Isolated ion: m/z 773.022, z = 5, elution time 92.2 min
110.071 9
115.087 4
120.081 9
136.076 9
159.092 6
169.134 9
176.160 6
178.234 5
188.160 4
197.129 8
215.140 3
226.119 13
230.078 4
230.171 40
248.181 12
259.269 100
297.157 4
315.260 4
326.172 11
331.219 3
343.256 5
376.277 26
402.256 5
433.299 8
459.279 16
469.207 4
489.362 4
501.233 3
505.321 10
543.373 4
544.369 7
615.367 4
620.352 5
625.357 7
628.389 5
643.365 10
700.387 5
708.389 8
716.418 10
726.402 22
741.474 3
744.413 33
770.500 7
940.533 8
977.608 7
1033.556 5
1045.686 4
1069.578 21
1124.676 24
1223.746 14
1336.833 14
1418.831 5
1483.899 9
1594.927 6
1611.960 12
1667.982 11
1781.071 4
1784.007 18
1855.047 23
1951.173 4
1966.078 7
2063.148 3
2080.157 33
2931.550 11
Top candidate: (tmt)-TAGPSTPVEITGLNDVPQAGDQFLVFK(tmt)DEK(tmt) (confident)
Modified residues: a TMT 6/10/11-plex tag on the N-terminus, a TMT 6/10/11-plex tag on K27 and a TMT 6/10/11-plex tag on K30
Molecular formula: C165[13C]12H281N38[15N]3O54
Bonds covered: 19 of 29
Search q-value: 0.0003
Precursor neutral mass: 3860.074 Da
What each peak is:
110.071 9 n/a
115.087 4 n/a
120.081 9 F immonium
136.076 9 n/a
159.092 6 n/a
169.134 9 internal PV-28
176.160 6 n/a
178.234 5 n/a
188.160 4 n/a
197.129 8 internal PV
215.140 3 internal IT
226.119 13 internal PQ
230.078 4 internal ND
230.171 40 whole tag
248.181 12 n/a
259.269 100 n/a
297.157 4 internal PQA
315.260 4 n/a
326.172 11 internal PVE
331.219 3 b1
343.256 5 n/a
376.277 26 y1
402.256 5 b2
433.299 8 n/a
459.279 16 b3
469.207 4 internal PQAGD
489.362 4 n/a
501.233 3 n/a
505.321 10 y2
543.373 4 n/a
544.369 7 n/a
615.367 4 a5
620.352 5 y3
625.357 7 b5-18
628.389 5 n/a
643.365 10 b5
700.387 5 n/a
708.389 8 n/a
716.418 10 a6
726.402 22 b6-18
741.474 3 n/a
744.413 33 b6
770.500 7 n/a
940.533 8 b8
977.608 7 y4
1033.556 5 n/a
1045.686 4 n/a
1069.578 21 b9
1124.676 24 y5
1223.746 14 y6
1336.833 14 y7
1418.831 5 n/a
1483.899 9 y8
1594.927 6 y9-17
1611.960 12 y9
1667.982 11 n/a
1781.071 4 n/a
1784.007 18 y11
1855.047 23 y12
1951.173 4 n/a
1966.078 7 y13-17
2063.148 3 y14-17
2080.157 33 y14
2931.550 11 n/a

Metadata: Sample species: Bacillus subtilis PY79. Sample conditions: strain: PY79; material: mature spores; extract: high pH reversed-phase peptide fraction; fraction: 5. Enzyme used for proteolysis: trypsin. The instrument in this experiment was Orbitrap Fusion.